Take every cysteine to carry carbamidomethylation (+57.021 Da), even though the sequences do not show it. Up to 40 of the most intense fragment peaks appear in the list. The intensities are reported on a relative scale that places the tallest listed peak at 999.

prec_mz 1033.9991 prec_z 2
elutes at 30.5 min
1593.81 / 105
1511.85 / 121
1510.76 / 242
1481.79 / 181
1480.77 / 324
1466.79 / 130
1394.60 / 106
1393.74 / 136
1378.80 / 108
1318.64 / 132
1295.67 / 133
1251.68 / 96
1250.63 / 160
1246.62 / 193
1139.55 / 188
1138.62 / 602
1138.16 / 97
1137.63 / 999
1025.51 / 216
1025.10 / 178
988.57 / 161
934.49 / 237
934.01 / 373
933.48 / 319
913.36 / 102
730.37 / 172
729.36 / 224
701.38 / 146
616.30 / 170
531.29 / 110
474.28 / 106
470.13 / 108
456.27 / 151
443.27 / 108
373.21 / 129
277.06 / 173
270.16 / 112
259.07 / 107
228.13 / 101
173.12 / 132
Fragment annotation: y8 at 988.57, y10 +EE at 1246.62, y11 +F at 1393.74, y12 +S at 1480.77, y13 +L at 1593.81, b4 at 373.21, b5 +T at 474.28, b5-H2O at 456.27, prec-H2O^2 at 1025.10, y11 13C at 1394.60, y12 13C at 1481.79
Leading candidate: SGVETLSFEEAINEEEKR, strong, 90%
Mods: none | Elemental formula: C87H139N23O35 | Calculated mass: 2065.9804 Da | Precursor error: +1.6 ppm | Bonds covered: 6 of 17 | Protein: Sulfotransferase (Nmar_0166, A9A1U1) | Neutral mass: 2065.984 Da | Residues the ladder does not order: S1-E4, A11-R18

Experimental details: Sample: Nitrosopumilus maritimus SCM1. The sample: strain: SCM1; material: whole cells; medium: trace metal clean medium with 1 mM ammonia. Protease used: trypsin. Note that the instrument was Orbitrap Fusion. The fragment scans are low resolution (about ±0.5 m/z).